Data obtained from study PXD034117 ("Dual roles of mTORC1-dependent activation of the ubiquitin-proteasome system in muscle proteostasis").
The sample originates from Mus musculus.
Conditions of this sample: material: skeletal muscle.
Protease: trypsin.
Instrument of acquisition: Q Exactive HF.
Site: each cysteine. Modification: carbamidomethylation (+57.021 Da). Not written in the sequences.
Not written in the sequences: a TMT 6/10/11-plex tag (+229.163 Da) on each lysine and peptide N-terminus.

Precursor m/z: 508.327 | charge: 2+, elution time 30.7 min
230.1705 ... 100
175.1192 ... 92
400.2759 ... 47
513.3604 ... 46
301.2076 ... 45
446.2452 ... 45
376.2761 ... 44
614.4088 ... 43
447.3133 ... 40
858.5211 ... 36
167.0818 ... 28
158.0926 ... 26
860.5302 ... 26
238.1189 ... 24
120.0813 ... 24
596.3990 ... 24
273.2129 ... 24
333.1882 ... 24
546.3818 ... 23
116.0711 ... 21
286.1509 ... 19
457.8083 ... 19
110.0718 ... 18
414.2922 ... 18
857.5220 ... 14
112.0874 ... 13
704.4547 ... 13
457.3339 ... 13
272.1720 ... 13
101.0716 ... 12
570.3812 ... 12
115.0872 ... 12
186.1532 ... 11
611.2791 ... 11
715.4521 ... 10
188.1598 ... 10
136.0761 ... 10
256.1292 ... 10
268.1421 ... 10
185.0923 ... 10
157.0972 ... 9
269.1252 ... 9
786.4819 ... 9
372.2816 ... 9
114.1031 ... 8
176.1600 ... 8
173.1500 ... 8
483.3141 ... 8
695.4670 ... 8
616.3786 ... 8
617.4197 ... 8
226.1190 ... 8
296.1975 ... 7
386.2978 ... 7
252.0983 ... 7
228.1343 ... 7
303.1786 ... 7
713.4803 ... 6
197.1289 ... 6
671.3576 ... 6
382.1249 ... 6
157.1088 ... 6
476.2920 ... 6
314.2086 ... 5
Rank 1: AVITVQR
Match probability: 85%
Close rivals: anything else (prob. 15%)
PTMs: only the fixed ones
Elemental formula: C42[13C]4H83N12[15N]O12
Intensity explained: 46%
Bonds covered: 6 of 6
Observed mass: 1014.639 Da
Residues the ladder does not order: none
Peak labels: 230.1705 is intact tag | 175.1192 is y1 | 400.2759 is b2 | 513.3604 is b3 | 301.2076 is b1 | 614.4088 is b4 | 158.0926 is y1-NH3 | 596.3990 is b4-H2O | 273.2129 is a1 | 286.1509 is y2-NH3 | 112.0874 is R-NH3 immonium | 101.0716 is Q immonium | 715.4521 is y6 | 372.2816 is a2 | 695.4670 is b5-H2O | 616.3786 is y5 | 296.1975 is int. VIT-H2O | 303.1786 is y2 | 713.4803 is b5 | 157.1088 is y1-H2O | 314.2086 is int. VIT